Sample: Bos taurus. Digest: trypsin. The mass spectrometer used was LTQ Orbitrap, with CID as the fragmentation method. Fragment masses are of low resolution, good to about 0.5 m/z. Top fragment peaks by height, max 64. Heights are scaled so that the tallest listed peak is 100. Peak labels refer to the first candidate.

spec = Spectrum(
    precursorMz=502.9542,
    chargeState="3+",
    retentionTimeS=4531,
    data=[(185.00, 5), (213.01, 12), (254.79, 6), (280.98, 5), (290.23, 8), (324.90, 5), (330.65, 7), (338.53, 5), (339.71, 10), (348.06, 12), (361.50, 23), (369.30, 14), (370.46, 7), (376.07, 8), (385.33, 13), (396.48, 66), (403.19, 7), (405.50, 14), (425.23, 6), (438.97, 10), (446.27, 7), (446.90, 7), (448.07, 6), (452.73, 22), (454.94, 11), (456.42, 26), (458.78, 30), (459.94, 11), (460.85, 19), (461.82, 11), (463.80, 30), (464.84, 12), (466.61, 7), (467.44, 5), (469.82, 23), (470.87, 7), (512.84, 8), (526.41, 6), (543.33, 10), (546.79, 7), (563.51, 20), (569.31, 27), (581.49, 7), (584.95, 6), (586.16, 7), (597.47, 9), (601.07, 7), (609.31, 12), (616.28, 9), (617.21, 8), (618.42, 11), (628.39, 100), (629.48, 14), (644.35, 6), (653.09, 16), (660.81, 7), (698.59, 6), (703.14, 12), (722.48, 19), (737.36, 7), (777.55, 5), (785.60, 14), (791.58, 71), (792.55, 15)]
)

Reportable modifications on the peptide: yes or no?
Negative.

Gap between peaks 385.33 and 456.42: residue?
A difference of 71.09 is observed; it matches alanine (A), residue mass 71.04.

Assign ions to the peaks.
791.58 b7-H2O; 396.48 b7-H2O^2; 569.31 y5 or y10^2; 456.42 y4; 469.82 b8^2; 722.48 b6; 792.55 b7-H2O iso1; 405.50 b7^2; 785.60 y7; 385.33 y3; 618.42 y11^2; 698.59 y6; 526.41 b9^2

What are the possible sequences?
DRVLTHSELAPLR
ID confidence: 0.99
Lower-ranked matches: none in contention

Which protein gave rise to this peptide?
SPARC-like protein 1 (SPARCL1, Q3SYW7), residues 595 to 607.

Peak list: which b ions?
b6, b7, b8 and b9.